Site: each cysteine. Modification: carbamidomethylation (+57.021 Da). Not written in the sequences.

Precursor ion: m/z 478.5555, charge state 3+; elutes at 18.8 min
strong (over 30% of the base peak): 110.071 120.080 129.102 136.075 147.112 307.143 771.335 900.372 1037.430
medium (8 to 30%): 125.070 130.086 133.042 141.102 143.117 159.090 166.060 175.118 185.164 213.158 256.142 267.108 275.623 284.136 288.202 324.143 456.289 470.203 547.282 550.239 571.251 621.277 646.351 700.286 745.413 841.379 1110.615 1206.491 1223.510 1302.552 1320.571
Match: LPWHEAETYCK
Conf.: confident
Formula: C65H92N16O19S; Intensity explained: 74%; Bond coverage: 10 of 10; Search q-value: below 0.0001; Source protein: Macrophage mannose receptor 1 (Mrc1, Q61830); Organism: Mus musculus; Residues whose order the peaks leave open: none
What each peak is:
- H immonium, 110.071
- y1-H2O, 129.102
- y1-NH3, 130.086
- C(cam) immonium, 133.042
- Y immonium, 136.075
- y1, 147.112
- W immonium, 159.090
- internal PW-CO, 256.142
- internal HE, 267.108
- internal PW, 284.136
- y2, 307.143
- internal WH, 324.143
- y3, 470.203
- internal PWHE, 550.239
- y4, 571.251
- internal PWHEA, 621.277
- y5, 700.286
- y6, 771.335
- y7, 900.372
- y8, 1037.430
- y9-NH3, 1206.491
- y9, 1223.510
- y10-H2O, 1302.552
- y10, 1320.571

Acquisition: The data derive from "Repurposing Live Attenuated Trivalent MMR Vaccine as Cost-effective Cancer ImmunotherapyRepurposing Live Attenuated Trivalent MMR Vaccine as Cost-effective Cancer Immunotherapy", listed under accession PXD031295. Source species: Mus musculus. Experimental condition: strain: Hepa 1-6 syngeneic tumor; material: tumor tissue, formalin-fixed paraffin-embedded. Protease: trypsin. Instrument = Orbitrap Exploris 480.